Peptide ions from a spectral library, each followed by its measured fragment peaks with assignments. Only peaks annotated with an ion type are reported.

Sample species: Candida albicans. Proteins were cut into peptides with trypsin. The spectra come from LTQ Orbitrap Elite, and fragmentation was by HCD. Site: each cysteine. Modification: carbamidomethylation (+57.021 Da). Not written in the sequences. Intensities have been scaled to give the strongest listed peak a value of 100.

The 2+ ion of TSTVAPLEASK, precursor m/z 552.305
peak 102.056 27 <imm. E>
peak 129.103 80 <y1-H2O>
peak 130.087 66 <y1-NH3>
peak 147.114 100 <y1>
peak 161.093 39 <a2>
peak 171.078 29 <b2-H2O>
peak 189.088 27 <b2>
peak 272.126 44 <b3-H2O>
peak 411.227 25 <int APLE>
peak 644.366 82 <y6>
peak 715.410 75 <y7>
peak 814.471 22 <y8>
Match confidence: confident, 99%

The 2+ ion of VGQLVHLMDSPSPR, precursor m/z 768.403
peak 101.072 45 <imm. Q>
peak 110.072 59 <imm. H>
peak 129.103 100 <a2>
peak 175.120 38 <y1>
peak 285.158 40 <b3>
peak 398.243 19 <b4>
peak 520.258 19 <y9 2+>
peak 543.292 55 <y5>
peak 789.360 23 <y7>
peak 902.450 29 <y8>
peak 1039.508 49 <y9>
peak 1138.576 21 <y10>
Match confidence: confident, 99%

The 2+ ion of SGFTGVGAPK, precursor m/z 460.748
peak 117.067 7 <a2>
peak 120.082 100 <imm. F>
peak 129.103 30 <y1-H2O>
peak 130.087 8 <y1-NH3>
peak 145.062 8 <b2>
peak 147.114 17 <y1>
peak 221.129 5 <int FT-CO>
peak 226.156 8 <y2-H2O>
peak 228.136 6 <int VGA>
peak 244.167 47 <y2>
peak 249.126 6 <int FT>
peak 292.132 4 <b3>
peak 372.227 9 <y4>
peak 408.228 4 <y9-H2O 2+>
peak 528.317 18 <y6>
peak 629.366 19 <y7>
Match confidence: confident, 99%

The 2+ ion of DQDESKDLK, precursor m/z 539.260
peak 129.103 100 <y1-H2O>
peak 130.087 42 <y1-NH3>
peak 147.114 75 <y1>
peak 226.083 13 <b2-H2O>
peak 227.068 24 <b2-NH3>
peak 242.187 10 <y2-H2O>
peak 244.094 34 <b2>
peak 260.198 74 <y2>
peak 331.162 11 <int SKD>
peak 359.124 13 <b3>
peak 375.226 14 <y3>
peak 472.739 12 <y8-H2O 2+>
peak 473.235 14 <y8-NH3 2+>
peak 530.740 13 <prec-NH3 2+>
peak 590.361 22 <y5>
peak 686.262 15 <b6-NH3>
peak 719.400 14 <y6>
peak 818.319 26 <b7>
peak 834.427 56 <y7>
Match confidence: confident, 99%